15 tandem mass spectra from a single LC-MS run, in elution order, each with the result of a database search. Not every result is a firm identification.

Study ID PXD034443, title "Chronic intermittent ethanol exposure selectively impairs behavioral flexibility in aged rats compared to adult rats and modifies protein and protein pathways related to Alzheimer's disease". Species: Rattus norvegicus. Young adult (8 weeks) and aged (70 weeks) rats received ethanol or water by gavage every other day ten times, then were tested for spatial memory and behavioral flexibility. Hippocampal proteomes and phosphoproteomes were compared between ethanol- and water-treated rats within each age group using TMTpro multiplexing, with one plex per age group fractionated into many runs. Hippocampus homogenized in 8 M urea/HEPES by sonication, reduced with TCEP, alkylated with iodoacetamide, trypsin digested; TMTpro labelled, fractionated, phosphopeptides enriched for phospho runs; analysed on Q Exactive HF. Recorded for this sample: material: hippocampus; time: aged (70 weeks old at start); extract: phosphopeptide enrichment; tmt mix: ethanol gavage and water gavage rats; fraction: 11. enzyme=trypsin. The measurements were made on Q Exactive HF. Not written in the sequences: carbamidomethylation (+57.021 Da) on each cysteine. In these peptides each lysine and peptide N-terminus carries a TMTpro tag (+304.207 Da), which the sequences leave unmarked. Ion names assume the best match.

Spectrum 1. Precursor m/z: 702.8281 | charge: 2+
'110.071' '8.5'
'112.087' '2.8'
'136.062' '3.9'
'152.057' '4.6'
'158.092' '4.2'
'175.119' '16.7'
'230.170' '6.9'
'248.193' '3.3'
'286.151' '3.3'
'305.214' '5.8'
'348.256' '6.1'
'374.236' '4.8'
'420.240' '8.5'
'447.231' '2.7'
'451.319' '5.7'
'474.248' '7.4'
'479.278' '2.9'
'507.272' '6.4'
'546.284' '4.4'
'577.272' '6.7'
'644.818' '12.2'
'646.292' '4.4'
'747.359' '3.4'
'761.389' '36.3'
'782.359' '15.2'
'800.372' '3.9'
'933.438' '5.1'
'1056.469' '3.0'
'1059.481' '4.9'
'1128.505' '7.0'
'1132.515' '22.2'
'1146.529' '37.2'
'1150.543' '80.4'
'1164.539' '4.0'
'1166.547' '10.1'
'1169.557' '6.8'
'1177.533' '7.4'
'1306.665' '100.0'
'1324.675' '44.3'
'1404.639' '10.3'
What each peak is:
175.119	y1
447.231	y5
761.389	y9
933.438	y11
158.092	y1-17
286.151	y3-17
546.284	b3-98
747.359	b6-98
1404.639	prec
112.087	immonium R-17
305.214	tag ion
Top candidate: S(ph)GDGGSLGSGAR, 90%
Theoretical neutral mass: 1403.6367 Da
Taxon: Rattus norvegicus

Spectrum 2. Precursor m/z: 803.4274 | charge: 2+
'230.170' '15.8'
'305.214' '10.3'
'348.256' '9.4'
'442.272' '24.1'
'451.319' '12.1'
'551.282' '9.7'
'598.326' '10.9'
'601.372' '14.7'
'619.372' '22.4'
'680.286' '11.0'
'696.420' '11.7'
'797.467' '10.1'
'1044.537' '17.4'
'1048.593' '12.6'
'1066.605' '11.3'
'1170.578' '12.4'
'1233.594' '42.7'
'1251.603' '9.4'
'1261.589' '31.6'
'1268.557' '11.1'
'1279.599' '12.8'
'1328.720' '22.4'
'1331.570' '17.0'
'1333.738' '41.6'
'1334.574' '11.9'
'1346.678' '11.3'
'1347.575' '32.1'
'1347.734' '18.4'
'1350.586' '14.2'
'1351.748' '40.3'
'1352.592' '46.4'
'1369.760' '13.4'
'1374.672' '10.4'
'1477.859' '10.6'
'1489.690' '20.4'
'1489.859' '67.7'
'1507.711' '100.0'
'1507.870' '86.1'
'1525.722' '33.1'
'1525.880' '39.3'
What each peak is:
451.319	y1
696.420	y4
797.467	y5
442.272	b1
1066.605	y8-98
598.326	b3-98
305.214	tag ion
Top candidate: HSS(ph)LTSSAK, 55%; alternatively HS(ph)SLTSSAK, 35%
These differ only in where the modification sits.

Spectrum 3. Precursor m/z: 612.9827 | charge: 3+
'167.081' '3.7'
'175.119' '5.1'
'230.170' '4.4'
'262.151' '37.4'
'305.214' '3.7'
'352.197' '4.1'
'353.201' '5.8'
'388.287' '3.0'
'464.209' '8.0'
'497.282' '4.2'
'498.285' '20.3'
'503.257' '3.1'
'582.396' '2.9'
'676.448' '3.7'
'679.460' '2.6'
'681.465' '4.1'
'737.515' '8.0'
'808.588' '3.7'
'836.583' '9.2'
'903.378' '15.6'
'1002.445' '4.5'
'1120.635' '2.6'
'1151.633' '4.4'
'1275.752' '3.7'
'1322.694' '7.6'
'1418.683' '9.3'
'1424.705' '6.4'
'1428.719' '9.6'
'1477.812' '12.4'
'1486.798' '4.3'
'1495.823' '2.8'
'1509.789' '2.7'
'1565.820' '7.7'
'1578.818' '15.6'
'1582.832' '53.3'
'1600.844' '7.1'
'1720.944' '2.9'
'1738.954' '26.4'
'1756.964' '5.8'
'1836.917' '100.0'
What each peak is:
175.119	y1
262.151	y2
464.209	y4
737.515	b1
836.583	b2
903.378	y9-98
1002.445	y10-98
1275.752	b7-98
1477.812	b9-98
808.588	a2
305.214	tag ion
Top candidate: KVPSAS(ph)DSDSR, 60%; alternatively KVPS(ph)ASDSDSR, 35%
These differ only in where the modification sits.

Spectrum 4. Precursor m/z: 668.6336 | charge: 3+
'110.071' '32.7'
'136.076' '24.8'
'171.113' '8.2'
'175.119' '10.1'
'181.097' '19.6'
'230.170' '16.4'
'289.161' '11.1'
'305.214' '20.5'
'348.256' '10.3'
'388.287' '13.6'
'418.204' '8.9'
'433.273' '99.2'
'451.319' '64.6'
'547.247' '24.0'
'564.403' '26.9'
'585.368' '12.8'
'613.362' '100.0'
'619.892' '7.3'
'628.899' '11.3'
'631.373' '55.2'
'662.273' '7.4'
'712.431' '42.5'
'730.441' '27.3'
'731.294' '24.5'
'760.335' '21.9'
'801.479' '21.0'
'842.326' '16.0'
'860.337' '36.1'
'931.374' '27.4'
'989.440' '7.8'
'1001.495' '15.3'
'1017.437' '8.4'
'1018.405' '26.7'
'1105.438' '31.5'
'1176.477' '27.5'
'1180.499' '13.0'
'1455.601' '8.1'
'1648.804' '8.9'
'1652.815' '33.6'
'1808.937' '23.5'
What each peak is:
175.119	y1
289.161	y2
418.204	y3
547.247	y4
662.273	y5
433.273	b1
631.373	b3
730.441	b4
801.479	b5
731.294	y6-98
860.337	y7-98
931.374	y8-98
1018.405	y9-98
1105.438	y10-98
1176.477	y11-98
613.362	b3-18
712.431	b4-18
171.113	int VA
305.214	tag ion
Top candidate: QPTVASSAES(ph)DEENR, 99%
Theoretical neutral mass: 2002.8805 Da
Taxon: Rattus norvegicus

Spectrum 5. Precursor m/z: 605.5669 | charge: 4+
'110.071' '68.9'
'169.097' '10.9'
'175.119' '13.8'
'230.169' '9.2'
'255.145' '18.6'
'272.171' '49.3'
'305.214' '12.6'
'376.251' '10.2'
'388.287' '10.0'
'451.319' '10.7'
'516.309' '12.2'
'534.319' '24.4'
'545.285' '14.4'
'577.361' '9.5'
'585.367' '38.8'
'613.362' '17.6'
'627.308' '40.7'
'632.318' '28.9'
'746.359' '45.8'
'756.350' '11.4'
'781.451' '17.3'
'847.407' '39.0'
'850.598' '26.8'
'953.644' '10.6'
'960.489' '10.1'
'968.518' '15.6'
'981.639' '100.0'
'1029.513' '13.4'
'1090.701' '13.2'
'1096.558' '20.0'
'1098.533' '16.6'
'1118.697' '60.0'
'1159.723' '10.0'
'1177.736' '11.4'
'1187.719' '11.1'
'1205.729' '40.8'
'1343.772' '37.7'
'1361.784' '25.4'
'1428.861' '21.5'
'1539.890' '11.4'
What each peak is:
175.119	y1
272.171	y2
545.285	y4
632.318	y5
746.359	y6
847.407	y7
960.489	y8
850.598	b2
981.639	b3
1118.697	b4
1205.729	b5
255.145	y2-17
1029.513	y9-98
1187.719	b5-18
1361.784	b7-98
953.644	a3
1090.701	a4
1177.736	a5
110.071	immonium H
305.214	tag ion
Top candidate: KLMHSSS(ph)LTNSCIPR, 85%; alternatively KLMHSS(ph)SLTNSCIPR, 10%
These differ only in where the modification sits.
Theoretical neutral mass: 2418.2410 Da

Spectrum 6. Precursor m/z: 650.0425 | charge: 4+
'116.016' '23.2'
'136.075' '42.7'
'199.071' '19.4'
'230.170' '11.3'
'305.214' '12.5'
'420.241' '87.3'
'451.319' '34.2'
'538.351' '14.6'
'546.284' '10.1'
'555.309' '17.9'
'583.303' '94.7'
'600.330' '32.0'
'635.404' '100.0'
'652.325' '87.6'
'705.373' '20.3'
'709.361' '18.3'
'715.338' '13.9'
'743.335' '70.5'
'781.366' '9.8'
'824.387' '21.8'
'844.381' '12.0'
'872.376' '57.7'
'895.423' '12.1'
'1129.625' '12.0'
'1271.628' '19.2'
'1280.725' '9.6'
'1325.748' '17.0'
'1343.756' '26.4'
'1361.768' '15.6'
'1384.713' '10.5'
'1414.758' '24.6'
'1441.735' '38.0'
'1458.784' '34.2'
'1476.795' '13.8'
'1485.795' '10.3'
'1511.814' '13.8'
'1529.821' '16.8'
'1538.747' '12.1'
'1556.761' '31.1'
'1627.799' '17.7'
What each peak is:
451.319	y1
538.351	y2
635.404	y3
420.241	b1
583.303	b2
743.335	b3
872.376	b4
1271.628	y8-98
1384.713	y9-98
1441.735	y10-98
1556.761	y11-98
1627.799	y12-98
555.309	a2
715.338	a3
844.381	a4
136.075	immonium Y
305.214	tag ion
Top candidate: DYCEADGLS(ph)ERTT(ph)PSK, 60%; alternatively DYCEADGLSERT(ph)T(ph)PSK, 30%; alternatively DYCEADGLS(ph)ERT(ph)TPSK, 10%
These differ only in where the modification sits.
Taxon: Rattus norvegicus

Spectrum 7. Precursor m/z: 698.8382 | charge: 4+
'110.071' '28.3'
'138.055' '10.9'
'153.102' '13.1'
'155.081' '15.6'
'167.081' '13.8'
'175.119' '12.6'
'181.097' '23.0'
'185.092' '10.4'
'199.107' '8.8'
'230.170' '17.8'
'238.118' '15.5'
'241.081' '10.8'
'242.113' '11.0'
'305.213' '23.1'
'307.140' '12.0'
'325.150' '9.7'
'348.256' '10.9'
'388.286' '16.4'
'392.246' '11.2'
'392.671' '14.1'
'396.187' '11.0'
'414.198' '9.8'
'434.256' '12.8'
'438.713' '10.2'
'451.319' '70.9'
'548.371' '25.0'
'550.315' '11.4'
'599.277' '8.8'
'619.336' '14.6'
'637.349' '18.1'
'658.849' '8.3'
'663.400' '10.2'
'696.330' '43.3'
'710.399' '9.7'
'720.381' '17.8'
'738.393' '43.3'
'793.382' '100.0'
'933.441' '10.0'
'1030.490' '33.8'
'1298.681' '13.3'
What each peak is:
175.119	y1
599.277	y5
696.330	y6
793.382	y7
392.246	b1
550.315	b3
637.349	b4
738.393	b5
438.713	y8-98^2
933.441	y9-98
1030.490	y10-98
619.336	b4-18
720.381	b5-18
710.399	a5
155.081	int PG
167.081	int PS-18
181.097	int TP-18
185.092	int PS
199.107	int TP
242.113	int PGS
414.198	int PGSTA
305.213	tag ion
Top candidate: SGTSTPTTPGSTAITPGT(ph)PPSYSSR, 90%
Theoretical neutral mass: 2791.3238 Da
Taxon: Rattus norvegicus

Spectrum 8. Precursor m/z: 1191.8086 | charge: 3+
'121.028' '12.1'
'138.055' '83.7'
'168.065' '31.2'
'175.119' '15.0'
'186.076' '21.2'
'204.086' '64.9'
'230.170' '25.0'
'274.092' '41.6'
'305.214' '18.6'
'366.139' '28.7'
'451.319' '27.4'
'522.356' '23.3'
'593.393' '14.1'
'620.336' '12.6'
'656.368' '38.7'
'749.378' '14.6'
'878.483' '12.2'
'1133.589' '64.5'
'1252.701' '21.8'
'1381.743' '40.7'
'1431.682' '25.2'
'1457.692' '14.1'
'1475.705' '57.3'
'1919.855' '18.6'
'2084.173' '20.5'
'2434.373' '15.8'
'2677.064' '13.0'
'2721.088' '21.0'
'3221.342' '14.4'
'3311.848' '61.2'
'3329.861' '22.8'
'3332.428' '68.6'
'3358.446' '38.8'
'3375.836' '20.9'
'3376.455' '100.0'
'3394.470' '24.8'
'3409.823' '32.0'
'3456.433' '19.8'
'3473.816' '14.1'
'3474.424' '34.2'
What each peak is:
175.119	y1
620.336	y6
749.378	y7
1133.589	y10
1475.705	y14-98
1919.855	y18-98
656.368	b5-98
305.214	tag ion
Top candidate: GPAGS(ph)PCEEGDDAEEDGTS(ph)DLRDEASSVTR, 40%; alternatively GPAGS(ph)PCEEGDDAEEDGT(ph)SDLRDEASSVTR, 20%
These differ only in where the modification sits.

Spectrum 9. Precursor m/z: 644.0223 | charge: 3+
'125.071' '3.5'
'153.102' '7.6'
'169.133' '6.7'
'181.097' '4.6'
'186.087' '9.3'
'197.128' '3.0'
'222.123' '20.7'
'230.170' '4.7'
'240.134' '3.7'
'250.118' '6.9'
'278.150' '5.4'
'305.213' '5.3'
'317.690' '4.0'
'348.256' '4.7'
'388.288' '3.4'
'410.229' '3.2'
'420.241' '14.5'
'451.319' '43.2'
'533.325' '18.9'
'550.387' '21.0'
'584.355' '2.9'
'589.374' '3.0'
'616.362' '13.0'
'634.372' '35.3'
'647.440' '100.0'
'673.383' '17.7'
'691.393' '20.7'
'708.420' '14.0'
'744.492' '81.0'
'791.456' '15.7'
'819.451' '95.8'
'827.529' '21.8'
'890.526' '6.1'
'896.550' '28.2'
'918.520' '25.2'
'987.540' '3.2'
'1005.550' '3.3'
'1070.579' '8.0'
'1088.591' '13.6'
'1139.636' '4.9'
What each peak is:
451.319	y1
550.387	y2
647.440	y3
744.492	y4
420.241	b1
533.325	b2
634.372	b3
691.393	b4
819.451	b5
918.520	b6
1005.550	b7
827.529	y5-98
616.362	b3-18
673.383	b4-18
987.540	b7-18
1088.591	b8-98
791.456	a5
890.526	a6
169.133	int PV-28
186.087	int GQ
197.128	int PV
305.213	tag ion
Top candidate: DLTGQVST(ph)PPVK, 98%
Theoretical neutral mass: 1929.0469 Da
Taxon: Rattus norvegicus

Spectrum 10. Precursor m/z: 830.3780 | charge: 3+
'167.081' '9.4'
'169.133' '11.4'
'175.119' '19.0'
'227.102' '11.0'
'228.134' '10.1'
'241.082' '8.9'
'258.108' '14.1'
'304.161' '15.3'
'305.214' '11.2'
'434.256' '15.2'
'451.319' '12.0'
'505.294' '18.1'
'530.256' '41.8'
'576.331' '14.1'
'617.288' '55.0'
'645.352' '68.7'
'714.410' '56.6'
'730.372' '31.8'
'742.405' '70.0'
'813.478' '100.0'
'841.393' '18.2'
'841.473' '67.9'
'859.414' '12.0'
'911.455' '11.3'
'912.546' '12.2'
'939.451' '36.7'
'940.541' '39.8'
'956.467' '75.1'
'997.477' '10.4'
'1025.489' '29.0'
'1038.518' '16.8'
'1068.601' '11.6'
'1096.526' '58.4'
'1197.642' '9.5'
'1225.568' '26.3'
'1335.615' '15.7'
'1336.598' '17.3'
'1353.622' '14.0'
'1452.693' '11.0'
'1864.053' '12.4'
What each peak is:
175.119	y1
304.161	y2
530.256	y4
617.288	y5
730.372	y6
859.414	y7
956.467	y8
434.256	b1
505.294	b2
576.331	b3
939.451	b6
1038.518	b7
1025.489	y9-98
1096.526	y10-98
1225.568	y11-98
1353.622	y12-98
1452.693	y13-98
645.352	b4-98
742.405	b5-98
841.473	b6-98
940.541	b7-98
1068.601	b8-98
1197.642	b9-98
911.455	a6
227.102	int PE
228.134	int VQ
258.108	int QE
305.214	tag ion
Top candidate: EAAS(ph)PVVQEAS(ph)PELSPEER, 99%
Theoretical neutral mass: 2488.1096 Da
Taxon: Rattus norvegicus

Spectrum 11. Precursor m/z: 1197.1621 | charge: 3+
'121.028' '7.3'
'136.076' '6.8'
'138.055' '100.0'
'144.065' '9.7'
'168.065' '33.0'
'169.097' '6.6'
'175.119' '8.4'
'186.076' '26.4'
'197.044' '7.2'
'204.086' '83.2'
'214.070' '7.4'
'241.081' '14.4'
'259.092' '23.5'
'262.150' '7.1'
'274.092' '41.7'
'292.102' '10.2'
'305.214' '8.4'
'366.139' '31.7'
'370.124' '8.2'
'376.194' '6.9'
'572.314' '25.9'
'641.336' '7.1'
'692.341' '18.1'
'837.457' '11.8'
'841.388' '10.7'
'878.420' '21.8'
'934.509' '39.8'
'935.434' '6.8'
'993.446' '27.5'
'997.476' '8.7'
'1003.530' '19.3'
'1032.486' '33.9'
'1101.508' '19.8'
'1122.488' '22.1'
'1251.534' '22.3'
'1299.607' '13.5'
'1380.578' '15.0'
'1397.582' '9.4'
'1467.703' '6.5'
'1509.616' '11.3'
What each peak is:
175.119	y1
262.150	y2
376.194	y3
572.314	y5
935.434	y8
1032.486	y9
1397.582	y12
692.341	b3
878.420	b4
993.446	b5
1122.488	b6
1251.534	b7
1380.578	b8
1509.616	b9
641.336	y6-98
837.457	y8-98
934.509	y9-98
1101.508	y10-98
1299.607	y12-98
1467.703	y14-98
169.097	int AP
241.081	int EE-18
259.092	int EE
305.214	tag ion
Top candidate: EEEWDEEEEEEADAPAPTS(ph)PPVS(ph)PVNSR, 99%
Theoretical neutral mass: 3588.4667 Da
Taxon: Rattus norvegicus

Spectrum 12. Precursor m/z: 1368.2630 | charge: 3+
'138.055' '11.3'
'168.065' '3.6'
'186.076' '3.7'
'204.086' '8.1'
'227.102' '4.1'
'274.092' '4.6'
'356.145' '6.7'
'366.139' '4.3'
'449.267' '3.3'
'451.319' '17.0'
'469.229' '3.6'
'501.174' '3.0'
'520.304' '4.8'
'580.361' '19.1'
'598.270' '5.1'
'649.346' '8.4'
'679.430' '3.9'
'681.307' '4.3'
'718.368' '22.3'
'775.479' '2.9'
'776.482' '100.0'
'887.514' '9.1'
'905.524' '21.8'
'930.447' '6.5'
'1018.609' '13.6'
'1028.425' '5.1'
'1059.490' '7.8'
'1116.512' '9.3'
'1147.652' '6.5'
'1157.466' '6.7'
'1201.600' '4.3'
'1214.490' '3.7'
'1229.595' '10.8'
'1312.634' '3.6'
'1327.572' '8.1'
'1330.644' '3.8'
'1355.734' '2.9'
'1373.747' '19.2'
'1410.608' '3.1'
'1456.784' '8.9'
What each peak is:
451.319	y1
580.361	y2
679.430	y3
776.482	y4
905.524	y5
1018.609	y6
1147.652	y7
1373.747	y9
449.267	b2
520.304	b3
649.346	b4
1028.425	b7
1157.466	b8
1214.490	b9
1327.572	b10
887.514	y5-18
1355.734	y9-18
1456.784	y10-98
718.368	b5-98
930.447	b7-98
1059.490	b8-98
1116.512	b9-98
1229.595	b10-98
1330.644	b11-98
1410.608	b11-18
227.102	int PE
356.145	int PEE
469.229	int PEEL
598.270	int PEELE
Top candidate: GSAES(ph)PDEGITTTEGEGECEQT(ph)PEELEPVEK, 90%
Theoretical neutral mass: 4101.7672 Da
Taxon: Rattus norvegicus

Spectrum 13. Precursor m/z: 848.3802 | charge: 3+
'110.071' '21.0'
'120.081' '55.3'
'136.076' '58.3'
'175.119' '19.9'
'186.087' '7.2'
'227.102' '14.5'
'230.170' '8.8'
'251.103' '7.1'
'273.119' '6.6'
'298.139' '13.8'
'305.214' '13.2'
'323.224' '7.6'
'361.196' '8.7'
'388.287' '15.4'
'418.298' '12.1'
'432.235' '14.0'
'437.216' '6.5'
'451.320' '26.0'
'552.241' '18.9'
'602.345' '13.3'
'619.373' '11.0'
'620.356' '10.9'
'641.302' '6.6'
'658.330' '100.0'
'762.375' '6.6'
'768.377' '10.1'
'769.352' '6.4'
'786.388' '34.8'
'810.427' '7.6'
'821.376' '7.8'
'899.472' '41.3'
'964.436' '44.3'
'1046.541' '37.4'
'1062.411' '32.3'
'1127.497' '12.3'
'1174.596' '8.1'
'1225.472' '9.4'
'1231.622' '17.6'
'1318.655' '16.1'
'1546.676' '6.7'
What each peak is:
175.119	y1
361.196	y2
432.235	y3
658.330	y5
786.388	y6
899.472	y7
1046.541	y8
1174.596	y9
1231.622	y10
1318.655	y11
418.298	b1
1062.411	b6
1225.472	b7
641.302	y5-17
768.377	y6-18
602.345	b3-98
762.375	b4-98
964.436	b6-98
1127.497	b7-98
1546.676	b11-98
186.087	int GQ
227.102	int PE
251.103	int YS
273.119	int SGQ
298.139	int PEA
120.081	immonium F
136.076	immonium Y
305.214	tag ion
Top candidate: LS(ph)DCSDYSGQFLQPEAWR, 70%; alternatively LSDCS(ph)DYSGQFLQPEAWR, 30%
These differ only in where the modification sits.
Taxon: Rattus norvegicus

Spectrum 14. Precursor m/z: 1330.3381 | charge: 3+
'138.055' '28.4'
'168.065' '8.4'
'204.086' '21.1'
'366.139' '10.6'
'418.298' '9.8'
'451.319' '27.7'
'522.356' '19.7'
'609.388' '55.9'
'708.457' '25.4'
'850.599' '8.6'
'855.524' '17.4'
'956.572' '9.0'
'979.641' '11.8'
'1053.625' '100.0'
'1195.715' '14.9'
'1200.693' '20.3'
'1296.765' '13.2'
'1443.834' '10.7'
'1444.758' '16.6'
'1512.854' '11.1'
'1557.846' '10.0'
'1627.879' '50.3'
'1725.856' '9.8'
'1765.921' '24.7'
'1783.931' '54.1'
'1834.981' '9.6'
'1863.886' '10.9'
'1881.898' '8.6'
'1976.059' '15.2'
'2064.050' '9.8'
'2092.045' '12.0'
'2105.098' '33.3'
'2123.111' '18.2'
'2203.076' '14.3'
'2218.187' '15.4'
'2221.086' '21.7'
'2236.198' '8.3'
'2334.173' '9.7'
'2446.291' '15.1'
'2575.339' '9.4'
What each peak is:
451.319	y1
522.356	y2
609.388	y3
708.457	y4
855.524	y5
956.572	y6
1053.625	y7
1200.693	y8
1444.758	y10
1557.846	y11
418.298	b1
850.599	b2
979.641	b3
1195.715	b5
1296.765	b6
1443.834	b7
1725.856	b9
1512.854	b8-98
1627.879	b9-98
1881.898	b11-98
2092.045	b13-98
2221.086	b14-98
2334.173	b15-98
Top candidate: IKESETFS(ph)DSS(ph)PIEIIDEFPTFVSAK, 80%; alternatively IKESETFS(ph)DS(ph)SPIEIIDEFPTFVSAK, 15%
These differ only in where the modification sits.
Taxon: Rattus norvegicus

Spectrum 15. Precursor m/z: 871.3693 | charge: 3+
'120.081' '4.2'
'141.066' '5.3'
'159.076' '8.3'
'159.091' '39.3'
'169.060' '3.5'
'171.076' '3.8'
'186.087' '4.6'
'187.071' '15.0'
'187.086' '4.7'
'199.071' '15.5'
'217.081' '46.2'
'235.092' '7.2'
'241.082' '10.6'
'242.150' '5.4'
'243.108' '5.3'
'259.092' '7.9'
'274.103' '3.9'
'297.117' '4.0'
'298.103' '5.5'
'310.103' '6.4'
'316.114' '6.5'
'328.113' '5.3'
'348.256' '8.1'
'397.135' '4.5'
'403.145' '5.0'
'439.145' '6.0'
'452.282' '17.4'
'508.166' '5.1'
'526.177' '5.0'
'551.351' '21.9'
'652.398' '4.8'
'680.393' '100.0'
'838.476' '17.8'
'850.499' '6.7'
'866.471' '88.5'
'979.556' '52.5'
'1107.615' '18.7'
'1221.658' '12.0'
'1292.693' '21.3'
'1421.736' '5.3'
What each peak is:
235.092	y2
452.282	b1
551.351	b2
680.393	b3
866.471	b4
979.556	b5
1107.615	b6
1221.658	b7
1292.693	b8
1421.736	b9
217.081	y2-18
403.145	y4-18
652.398	a3
838.476	a4
159.076	int EG-28
169.060	int EG-18
186.087	int NA
187.071	int EG
241.082	int EE-18
242.150	int LQ
243.108	int QN
259.092	int EE
274.103	int SEG
298.103	int EGE-18
316.114	int EGE
120.081	immonium F
159.091	immonium W
Top candidate: FVEWLQNAEEES(ph)ESEGEES, 55%; alternatively FVEWLQNAEEESES(ph)EGEES, 40%
These differ only in where the modification sits.
Taxon: Rattus norvegicus